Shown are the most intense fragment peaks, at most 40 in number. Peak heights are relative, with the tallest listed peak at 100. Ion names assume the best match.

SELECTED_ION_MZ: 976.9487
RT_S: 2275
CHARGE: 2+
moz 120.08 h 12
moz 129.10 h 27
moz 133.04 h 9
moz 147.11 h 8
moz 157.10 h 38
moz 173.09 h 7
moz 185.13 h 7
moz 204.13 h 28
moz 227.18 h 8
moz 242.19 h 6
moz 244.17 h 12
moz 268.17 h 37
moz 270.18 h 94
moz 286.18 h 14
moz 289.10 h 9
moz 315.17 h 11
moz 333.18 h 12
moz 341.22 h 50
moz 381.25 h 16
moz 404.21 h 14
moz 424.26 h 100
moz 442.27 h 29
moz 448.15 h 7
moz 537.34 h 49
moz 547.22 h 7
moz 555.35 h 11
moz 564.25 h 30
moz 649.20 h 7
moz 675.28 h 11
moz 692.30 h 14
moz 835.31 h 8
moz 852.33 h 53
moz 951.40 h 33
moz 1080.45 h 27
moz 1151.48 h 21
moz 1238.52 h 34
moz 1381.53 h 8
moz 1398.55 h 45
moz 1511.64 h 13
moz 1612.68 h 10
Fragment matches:
mz,ion
129.10,a1
133.04,imm(C(cam))
147.11,y1
157.10,b1
173.09,internal AT
185.13,internal LA
204.13,y2
242.19,a2
268.17,internal LAT-H2O
270.18,b2
286.18,internal LAT
289.10,internal C(cam)Q
315.17,y3-H2O
333.18,y3
341.22,b3
404.21,y4
424.26,b4-H2O
442.27,b4
448.15,internal C(cam)SAE
537.34,b5-H2O
547.22,y5-NH3
555.35,b5
564.25,y5
675.28,y6-NH3
692.30,y6
835.31,y7-NH3
852.33,y7
951.40,y8
1080.45,y9
1151.48,y10
1238.52,y11
1381.53,y12-NH3
1398.55,y12
1511.64,y13
1612.68,y14
Candidate peptides:
- (carb)-LLATLC(cam)SAEVC(cam)QC(cam)AEGK 90%
PTMs: carbamylation on the N-terminus, carbamidomethylation on C6, carbamidomethylation on C11 and carbamidomethylation on C13 | Molecular formula: C78H133N23O29S3 | Calculated mass: 1951.8802 Da | Mass error: +1.4 ppm | Matched intensity: 94% | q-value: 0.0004

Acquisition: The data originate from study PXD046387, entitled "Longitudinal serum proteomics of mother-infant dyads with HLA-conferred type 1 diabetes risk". The biological material was derived from Homo sapiens. The peptides come from proteins digested with trypsin. Mass spectrometer: Q Exactive HF. Fragmentation method: HCD.